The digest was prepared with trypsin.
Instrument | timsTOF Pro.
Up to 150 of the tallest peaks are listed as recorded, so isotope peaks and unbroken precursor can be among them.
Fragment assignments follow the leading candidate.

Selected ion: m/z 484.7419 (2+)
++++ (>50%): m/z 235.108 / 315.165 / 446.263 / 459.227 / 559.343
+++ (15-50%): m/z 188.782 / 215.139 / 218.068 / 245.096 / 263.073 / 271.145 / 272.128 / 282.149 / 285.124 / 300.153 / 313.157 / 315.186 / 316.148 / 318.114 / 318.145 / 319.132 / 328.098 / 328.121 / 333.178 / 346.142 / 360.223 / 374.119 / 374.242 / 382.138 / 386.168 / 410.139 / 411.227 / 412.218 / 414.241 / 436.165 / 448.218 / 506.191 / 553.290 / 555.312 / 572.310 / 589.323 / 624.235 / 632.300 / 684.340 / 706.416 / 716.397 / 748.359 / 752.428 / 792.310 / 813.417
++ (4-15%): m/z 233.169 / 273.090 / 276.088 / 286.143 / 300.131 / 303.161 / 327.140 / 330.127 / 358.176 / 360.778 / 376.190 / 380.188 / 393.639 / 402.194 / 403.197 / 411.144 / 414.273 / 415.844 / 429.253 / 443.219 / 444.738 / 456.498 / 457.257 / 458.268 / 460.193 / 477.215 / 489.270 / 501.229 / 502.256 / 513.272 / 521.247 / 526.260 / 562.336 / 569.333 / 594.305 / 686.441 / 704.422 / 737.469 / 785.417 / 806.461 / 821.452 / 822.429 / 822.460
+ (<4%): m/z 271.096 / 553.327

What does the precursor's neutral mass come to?
967.469 Da, where the mass equals 2 times (m/z − 1.00728).

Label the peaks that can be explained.
mz,ion
333.18,y3 +EGK
446.26,y4 +L
559.34,y5 +L
706.42,y6 +F
821.45,y7 +D
411.23,y7^2+
263.07,b2 +M[+15.9949]D
410.14,b3 +F
315.17,y3-H2O
316.15,y3-NH3
346.14,b3-CH4SO
459.23,b4-CH4SO
572.31,b5-CH4SO
376.19,int. DFL
489.27,int. DFLL
411.14,b3 13C

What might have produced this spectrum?
M[+15.9949]DFLLEGK
P(correct): 99%

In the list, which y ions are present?
y3, y4, y5, y6 and y7.

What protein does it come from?
Biotinidase (LOC116066871, A0A8C9ZR97, Sander lucioperca), residues 459 to 466.